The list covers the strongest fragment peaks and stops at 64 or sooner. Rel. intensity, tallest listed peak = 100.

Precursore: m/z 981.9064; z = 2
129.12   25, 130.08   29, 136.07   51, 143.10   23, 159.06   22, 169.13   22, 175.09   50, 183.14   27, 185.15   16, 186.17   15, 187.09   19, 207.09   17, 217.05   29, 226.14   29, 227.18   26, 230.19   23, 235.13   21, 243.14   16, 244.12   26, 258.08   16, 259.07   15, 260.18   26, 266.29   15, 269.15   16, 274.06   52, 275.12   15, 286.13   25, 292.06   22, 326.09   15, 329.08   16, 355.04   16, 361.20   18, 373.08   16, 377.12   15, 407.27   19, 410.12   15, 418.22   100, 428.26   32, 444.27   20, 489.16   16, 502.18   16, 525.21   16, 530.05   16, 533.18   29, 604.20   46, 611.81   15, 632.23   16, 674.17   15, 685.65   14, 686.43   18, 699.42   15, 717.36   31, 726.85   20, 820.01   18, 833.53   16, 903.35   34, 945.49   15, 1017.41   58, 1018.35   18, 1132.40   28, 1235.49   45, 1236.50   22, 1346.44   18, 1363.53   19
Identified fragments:
immonium W 159.06
y1 175.09
b2-H3PO4 217.05
y2 or b3-H3PO4 274.06
y3 361.20
y4 418.22
b5-H3PO4 502.18
y5 533.18
y6 604.20
y7 717.36
y8 903.35
y10 1017.41
y10 13C 1018.35
y11 1132.40
y12 1235.49
y12 13C 1236.50
y13 1363.53
Candidates:
1) FS[Phospho]GLDQCDGGWLADGSVR | 0.99
Monoisotopic mass: 1961.7979 Da | Error: +0.2 ppm | Matched intensity: 40% | Protein match: Hyaluronan and proteoglycan link protein 2 (Hapln2, Q9ESM3) | Residues: 285-302 | Taxon: Mus musculus | Observed mass: 1961.798 Da

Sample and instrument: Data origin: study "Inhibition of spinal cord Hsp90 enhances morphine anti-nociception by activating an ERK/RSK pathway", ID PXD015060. Sample species: Mus musculus. Experimental condition: material: spinal cord lysate; extract: SDS-PAGE gel slice, in-gel trypsin digest. Spectrometer: Orbitrap Fusion Lumos. Expect fragment mass errors of up to 0.5 m/z.